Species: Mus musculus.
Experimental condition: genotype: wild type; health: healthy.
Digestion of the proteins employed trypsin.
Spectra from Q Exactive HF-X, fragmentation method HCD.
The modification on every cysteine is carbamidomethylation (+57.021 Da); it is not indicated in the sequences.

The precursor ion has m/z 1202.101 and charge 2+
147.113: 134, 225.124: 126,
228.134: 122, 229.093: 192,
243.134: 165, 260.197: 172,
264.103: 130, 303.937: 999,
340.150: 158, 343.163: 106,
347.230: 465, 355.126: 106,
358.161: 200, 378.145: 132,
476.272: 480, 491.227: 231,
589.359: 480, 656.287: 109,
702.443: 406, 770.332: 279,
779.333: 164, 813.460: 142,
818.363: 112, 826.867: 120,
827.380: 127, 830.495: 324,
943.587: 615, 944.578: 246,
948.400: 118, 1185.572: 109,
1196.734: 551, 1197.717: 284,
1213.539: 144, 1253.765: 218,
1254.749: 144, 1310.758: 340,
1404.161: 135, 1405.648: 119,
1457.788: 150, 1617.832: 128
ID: ELDLSNNCM[Oxidation]GGPGVLQLLESLK
Chance of being right: 99%
Next best: n/a
PTMs: oxidation on M9
Matched intensity: 57%
Species: Mus musculus
Stretches of unproven order: E1-L2, L4-N7, P12-V14
Peak annotations:
- y1, 147.11
- b2-18, 225.12
- int. NN, 229.09
- b2, 243.13
- y2, 260.20
- b3-18, 340.15
- y3, 347.23
- b3, 358.16
- y4, 476.27
- y5, 589.36
- y6, 702.44
- y7-17, 813.46
- y7, 830.50
- y8, 943.59
- y11, 1196.73
- y12, 1253.77
- y13, 1310.76
- y14, 1457.79
- y15, 1617.83